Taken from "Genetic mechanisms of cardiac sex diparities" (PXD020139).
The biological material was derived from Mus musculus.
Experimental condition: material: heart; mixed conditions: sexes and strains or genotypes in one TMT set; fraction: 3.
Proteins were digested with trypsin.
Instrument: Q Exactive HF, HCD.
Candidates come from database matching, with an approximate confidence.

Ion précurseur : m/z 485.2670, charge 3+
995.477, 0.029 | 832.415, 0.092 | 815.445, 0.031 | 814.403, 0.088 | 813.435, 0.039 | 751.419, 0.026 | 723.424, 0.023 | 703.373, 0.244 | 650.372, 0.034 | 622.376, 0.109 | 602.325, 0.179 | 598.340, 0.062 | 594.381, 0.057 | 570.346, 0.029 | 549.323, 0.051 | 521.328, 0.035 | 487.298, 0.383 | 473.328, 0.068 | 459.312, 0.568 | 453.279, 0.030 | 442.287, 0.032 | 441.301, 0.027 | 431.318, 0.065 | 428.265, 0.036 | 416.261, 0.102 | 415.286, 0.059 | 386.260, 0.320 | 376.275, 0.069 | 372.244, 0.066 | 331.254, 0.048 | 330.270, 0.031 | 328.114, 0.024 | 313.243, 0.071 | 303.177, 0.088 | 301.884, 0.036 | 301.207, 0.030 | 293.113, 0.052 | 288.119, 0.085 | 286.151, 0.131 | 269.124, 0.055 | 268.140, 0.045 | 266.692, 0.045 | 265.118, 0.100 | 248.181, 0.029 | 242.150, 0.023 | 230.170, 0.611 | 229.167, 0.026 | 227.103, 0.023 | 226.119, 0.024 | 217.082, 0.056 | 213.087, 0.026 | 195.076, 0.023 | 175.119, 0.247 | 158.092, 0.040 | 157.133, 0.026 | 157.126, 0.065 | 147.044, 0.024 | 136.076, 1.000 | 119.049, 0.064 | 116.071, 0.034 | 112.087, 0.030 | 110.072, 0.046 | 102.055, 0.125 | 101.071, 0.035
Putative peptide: TK[TMT6plex]YETDAIQR, probability 99%
Molecular formula: C60[13C]4H105N16[15N]O21
Error: +1.1 ppm
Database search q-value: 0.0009
Measured neutral mass: 1452.779 Da
Order taken from the database: T1-K2
Explained peaks: 101.071 (imm(Q)) | 102.055 (imm(E)) | 112.087 (imm(R-NH3)) | 136.076 (imm(Y)) | 158.092 (y1-NH3) | 175.119 (y1) | 217.082 (TD internal) | 230.170 (cleaved tag) | 242.150 (IQ internal) | 265.118 (YE-CO internal) | 286.151 (y2-NH3) | 288.119 (TDA internal) | 293.113 (YE internal) | 303.177 (y2) | 416.261 (y3) | 431.318 (a2) | 441.301 (b2-H2O) | 442.287 (b2-NH3) | 459.312 (b2) | 487.298 (y4) | 521.328 (K[TMT6plex]Y internal) | 594.381 (a3) | 602.325 (y5) | 622.376 (b3) | 650.372 (K[TMT6plex]YE internal) | 703.373 (y6) | 723.424 (a4) | 751.419 (b4) | 814.403 (y7-H2O) | 832.415 (y7) | 995.477 (y8)